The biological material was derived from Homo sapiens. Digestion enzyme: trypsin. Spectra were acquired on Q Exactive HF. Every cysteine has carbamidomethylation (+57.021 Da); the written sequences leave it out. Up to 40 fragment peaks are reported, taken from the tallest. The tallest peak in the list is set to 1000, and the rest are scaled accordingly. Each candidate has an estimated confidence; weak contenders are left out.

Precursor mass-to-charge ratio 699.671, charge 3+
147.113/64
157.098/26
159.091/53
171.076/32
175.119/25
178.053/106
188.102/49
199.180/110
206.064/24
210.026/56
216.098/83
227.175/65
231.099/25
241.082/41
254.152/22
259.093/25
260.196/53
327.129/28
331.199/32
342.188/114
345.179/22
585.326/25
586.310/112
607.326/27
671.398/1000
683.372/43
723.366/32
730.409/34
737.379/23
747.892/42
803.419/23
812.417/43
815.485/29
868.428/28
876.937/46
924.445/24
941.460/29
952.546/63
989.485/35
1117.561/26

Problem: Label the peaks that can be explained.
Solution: 216.098 -> b2; 147.113 -> y1; 952.546 -> y8; 260.196 -> y2; 188.102 -> a2; 876.937 -> y16(2+); 683.372 -> y13(2+); 812.417 -> y15(2+); 747.892 -> y14(2+); 941.460 -> y17(2+); 815.485 -> y7; 327.129 -> b3-H2O; 868.428 -> y16-NH3(2+)

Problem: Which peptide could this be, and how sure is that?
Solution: NTEQ[Deamidated]EEGGEAVHEVEVVIK
Est. probability: 98%

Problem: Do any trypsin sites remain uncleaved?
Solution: Missed cleavages: none.

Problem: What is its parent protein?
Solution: Coagulation factor X (F10, P00742), residues 292 to 310.

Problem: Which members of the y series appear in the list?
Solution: y1, y2, y7, y8, y13, y14, y15, y16 and y17.